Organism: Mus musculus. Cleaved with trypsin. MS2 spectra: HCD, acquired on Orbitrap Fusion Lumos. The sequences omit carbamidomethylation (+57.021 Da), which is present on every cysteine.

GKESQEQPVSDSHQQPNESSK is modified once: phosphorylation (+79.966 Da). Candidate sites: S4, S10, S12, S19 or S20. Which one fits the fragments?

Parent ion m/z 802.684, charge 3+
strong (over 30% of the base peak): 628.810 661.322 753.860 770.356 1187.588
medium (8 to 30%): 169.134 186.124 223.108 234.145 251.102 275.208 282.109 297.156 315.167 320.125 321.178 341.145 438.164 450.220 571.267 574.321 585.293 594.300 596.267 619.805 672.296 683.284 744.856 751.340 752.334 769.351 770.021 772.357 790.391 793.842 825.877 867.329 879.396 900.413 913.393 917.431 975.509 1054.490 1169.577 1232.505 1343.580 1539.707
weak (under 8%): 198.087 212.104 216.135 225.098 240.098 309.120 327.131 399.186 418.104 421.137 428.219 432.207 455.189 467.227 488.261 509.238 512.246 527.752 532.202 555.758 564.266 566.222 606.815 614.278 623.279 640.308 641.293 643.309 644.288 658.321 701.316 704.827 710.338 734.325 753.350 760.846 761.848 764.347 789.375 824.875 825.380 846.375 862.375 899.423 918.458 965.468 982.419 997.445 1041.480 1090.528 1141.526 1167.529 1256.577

A modification at S4 accounts for y14^2 at 770.356, y12 at 1343.580 and y14 at 1539.707, whereas one at S10 does not. S4 accounts for y14^2 at 770.356, y12 at 1343.580 and y14 at 1539.707, which S12 cannot do. Putting the modification on S4 matches y3 at 321.178, y6 at 661.322 and y14^2 at 770.356; putting it on S19 does not. GKES[+79.9663]QEQPVSDSHQQPNESSK, with S4 as the site.

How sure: very strong, 99%
Ion assignments:
234.145,y2
321.178,y3
450.220,y4
564.266,y5
661.322,y6
789.375,y7
917.431,y8
1054.490,y9
527.752,y9^2
1141.526,y10
571.267,y10^2
1343.580,y12
672.296,y12^2
1539.707,y14
770.356,y14^2
186.124,b2
315.167,b3
867.329,b7
216.135,y2-H2O
432.207,y4-H2O
643.309,y6-H2O
644.288,y6-NH3
772.357,y7-NH3
899.423,y8-H2O
900.413,y8-NH3
761.848,y14-NH3^2
825.380,y15-H2O^2
825.877,y15-NH3^2
997.445,y18-H3PO4^2
297.156,b3-H2O
512.246,b5-H3PO4
641.293,b6-H3PO4
769.351,b7-H3PO4
965.468,b9-H3PO4
1167.529,b11-H3PO4
770.021,parent-H3PO4^3
341.145,internal PNE
399.186,internal PVSD
623.279,internal PVSDSH